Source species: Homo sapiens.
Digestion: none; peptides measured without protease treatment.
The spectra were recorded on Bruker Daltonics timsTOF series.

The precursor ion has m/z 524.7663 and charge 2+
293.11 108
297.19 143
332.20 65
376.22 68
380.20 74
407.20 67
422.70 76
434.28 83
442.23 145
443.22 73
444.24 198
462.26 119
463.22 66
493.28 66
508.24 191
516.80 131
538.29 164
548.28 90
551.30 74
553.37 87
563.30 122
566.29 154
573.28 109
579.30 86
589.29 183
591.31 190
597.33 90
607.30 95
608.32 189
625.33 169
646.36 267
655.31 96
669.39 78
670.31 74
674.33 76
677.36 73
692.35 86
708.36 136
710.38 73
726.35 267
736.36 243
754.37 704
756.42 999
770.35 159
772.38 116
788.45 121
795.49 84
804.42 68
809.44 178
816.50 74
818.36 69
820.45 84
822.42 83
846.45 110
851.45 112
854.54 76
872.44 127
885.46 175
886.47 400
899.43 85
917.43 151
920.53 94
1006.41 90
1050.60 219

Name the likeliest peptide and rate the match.
YESKVFYL
Match probability: 99%

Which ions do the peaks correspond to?
m/z 293.11: b2
m/z 442.23: y3
m/z 444.24: internal ESKV
m/z 462.26: internal SKVF
m/z 508.24: b4
m/z 538.29: internal KVFY
m/z 589.29: b5-18
m/z 607.30: b5
m/z 669.39: y5
m/z 736.36: b6-18
m/z 754.37: b6
m/z 756.42: y6
m/z 885.46: y7
m/z 899.43: b7-18
m/z 917.43: b7

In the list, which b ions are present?
b2, b4, b5, b6 and b7.

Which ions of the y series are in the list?
y3, y5, y6 and y7.

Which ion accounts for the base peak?
It is y6 at m/z 756.42: the last 6 residues (SKVFYL), charge 1+.